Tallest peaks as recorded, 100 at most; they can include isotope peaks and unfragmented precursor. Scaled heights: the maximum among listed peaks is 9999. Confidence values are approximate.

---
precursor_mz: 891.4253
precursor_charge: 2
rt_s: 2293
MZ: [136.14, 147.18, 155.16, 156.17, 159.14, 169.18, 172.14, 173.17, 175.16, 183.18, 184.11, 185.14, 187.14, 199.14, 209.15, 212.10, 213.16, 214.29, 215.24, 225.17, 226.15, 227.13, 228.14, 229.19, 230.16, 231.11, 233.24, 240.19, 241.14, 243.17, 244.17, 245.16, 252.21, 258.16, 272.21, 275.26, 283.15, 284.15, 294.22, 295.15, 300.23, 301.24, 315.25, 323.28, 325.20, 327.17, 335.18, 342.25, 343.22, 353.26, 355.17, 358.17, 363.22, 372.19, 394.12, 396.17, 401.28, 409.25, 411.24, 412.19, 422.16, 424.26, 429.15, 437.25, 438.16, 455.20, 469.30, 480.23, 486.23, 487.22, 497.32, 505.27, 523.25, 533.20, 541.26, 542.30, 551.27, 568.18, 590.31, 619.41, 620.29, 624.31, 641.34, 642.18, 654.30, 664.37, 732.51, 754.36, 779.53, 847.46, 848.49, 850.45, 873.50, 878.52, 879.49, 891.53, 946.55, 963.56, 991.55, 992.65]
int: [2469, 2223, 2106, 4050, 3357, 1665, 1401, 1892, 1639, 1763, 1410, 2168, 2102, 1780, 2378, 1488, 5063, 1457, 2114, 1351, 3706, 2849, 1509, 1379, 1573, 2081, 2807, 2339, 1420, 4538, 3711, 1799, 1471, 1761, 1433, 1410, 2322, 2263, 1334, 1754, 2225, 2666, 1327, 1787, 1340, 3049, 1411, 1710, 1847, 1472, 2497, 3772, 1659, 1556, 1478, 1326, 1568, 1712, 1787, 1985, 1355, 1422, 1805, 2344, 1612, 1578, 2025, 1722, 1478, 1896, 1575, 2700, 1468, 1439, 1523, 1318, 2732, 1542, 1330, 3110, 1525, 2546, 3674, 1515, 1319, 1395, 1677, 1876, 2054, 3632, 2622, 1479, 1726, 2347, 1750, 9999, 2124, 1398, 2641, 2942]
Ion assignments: 156.17: y1+; 159.14: W immonium; 213.16: y2+; 215.24: a2+; 225.17: b2-H2O+; 226.15: b2-NH3+; 243.17: b2+; 327.17: y3+; 358.17: b3+; 437.25: y4-H2O+; 455.20: y4+; 487.22: b4+; 641.34: y6+; 642.18: y6+ isotope; 664.37: b11++; 754.36: y7+; 850.45: y8-NH3+
Suggested sequence: NKDELWEIIGEQNGH
Posterior probability: 99%
Other candidates: -
PTMs: none | Molecular formula: C77H116N22O27 | Intensity explained: 22% | From protein: NADPH--cytochrome P450 reductase (LOC724870, A0A7M7H363) | Position in protein: 628-642 | Residues the ladder does not order: N1-K2, L5-I8, G10-E11

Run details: This one is from Apis mellifera. The study maps the cell surface proteome (surfaceome) of honey bee hemocytes to catalogue proteins that mediate immune cell interactions. Hemocytes were shaved with trypsin to release surface peptides, which were analysed by shotgun proteomics alongside transcriptomics. Experimental condition: material: hemocytes; extract: cell-surface tryptic shaving peptides. The protease used was trypsin. Peptides were fragmented with HCD and the spectra were recorded on Orbitrap Exploris 240. Low-resolution MS/MS; allow 0.5 m/z on fragment masses.